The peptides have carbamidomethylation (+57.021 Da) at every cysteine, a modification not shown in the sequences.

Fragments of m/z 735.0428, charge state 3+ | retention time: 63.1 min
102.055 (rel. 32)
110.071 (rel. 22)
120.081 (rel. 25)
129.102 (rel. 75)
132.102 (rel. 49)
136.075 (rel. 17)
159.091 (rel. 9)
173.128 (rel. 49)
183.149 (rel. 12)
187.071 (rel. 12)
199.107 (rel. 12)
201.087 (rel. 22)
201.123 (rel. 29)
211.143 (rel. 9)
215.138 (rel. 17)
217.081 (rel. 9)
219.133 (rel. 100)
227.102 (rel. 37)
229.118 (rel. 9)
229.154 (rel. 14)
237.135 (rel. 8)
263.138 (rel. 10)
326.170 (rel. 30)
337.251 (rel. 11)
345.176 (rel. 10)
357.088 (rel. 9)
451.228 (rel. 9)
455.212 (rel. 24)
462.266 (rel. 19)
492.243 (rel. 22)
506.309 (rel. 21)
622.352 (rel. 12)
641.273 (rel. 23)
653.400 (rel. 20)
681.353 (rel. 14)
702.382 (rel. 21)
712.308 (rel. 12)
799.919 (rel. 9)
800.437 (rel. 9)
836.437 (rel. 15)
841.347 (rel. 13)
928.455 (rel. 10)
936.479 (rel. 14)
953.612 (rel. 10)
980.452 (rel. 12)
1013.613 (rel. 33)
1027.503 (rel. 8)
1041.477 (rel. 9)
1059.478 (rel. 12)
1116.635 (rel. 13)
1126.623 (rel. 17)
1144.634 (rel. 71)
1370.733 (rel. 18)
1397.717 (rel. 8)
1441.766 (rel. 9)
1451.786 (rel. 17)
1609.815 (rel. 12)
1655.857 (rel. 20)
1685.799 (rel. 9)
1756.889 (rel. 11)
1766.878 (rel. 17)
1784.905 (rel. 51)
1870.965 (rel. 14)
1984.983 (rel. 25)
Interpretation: KTDFPIKNTVPEVEGEAESI
Confidence: 0.99
Precursor error: +0.4 ppm; Explained intensity: 61%; Bonds covered: 10 of 19; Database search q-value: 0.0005; Protein match: Protein numb homolog (Numb, Q9QZS3); Protein positions: 308-327; Protein's organism: Mus musculus; Measured neutral mass: 2202.107 Da
Ions assigned: 132.102 (y1) | 219.133 (y2) | 1059.478 (y10) | 345.176 (b3) | 492.243 (b4) | 702.382 (b6) | 1144.634 (b10) | 1370.733 (b12) | 799.919 (b14²⁺) | 1655.857 (b15) | 1784.905 (b16) | 1984.983 (b18) | 201.123 (y2-H2O) | 1041.477 (y10-H2O) | 1126.623 (b10-H2O) | 1451.786 (b13-H2O) | 1766.878 (b16-H2O) | 1027.503 (b19-H2O²⁺) | 1116.635 (a10) | 183.149 (int(PI-CO)) | 187.071 (int(EG)) | 199.107 (int(PE-CO)) | 201.087 (int(EA)) | 211.143 (int(PI)) | 217.081 (int(TD)) | 227.102 (int(PE)) | 229.118 (int(EV)) | 326.170 (int(VPE)) | 455.212 (int(PEVE)) | 641.273 (int(PEVEGE)) | 653.400 (int(PIKNTV)) | 102.055 (imm. E) | 120.081 (imm. F)

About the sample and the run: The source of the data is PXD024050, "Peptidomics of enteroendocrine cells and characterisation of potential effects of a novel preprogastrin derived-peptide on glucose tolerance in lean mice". The sample was obtained from Mus musculus. FACS-sorted cells or tissue homogenised in 6 M guanidine HCl, 80% acetonitrile precipitation, HLB µElution SPE, reduction and alkylation; nano-flow LC-MS/MS on Q Exactive Plus, data-dependent acquisition, PEAKS identification. These are peptides measured without any protease digest.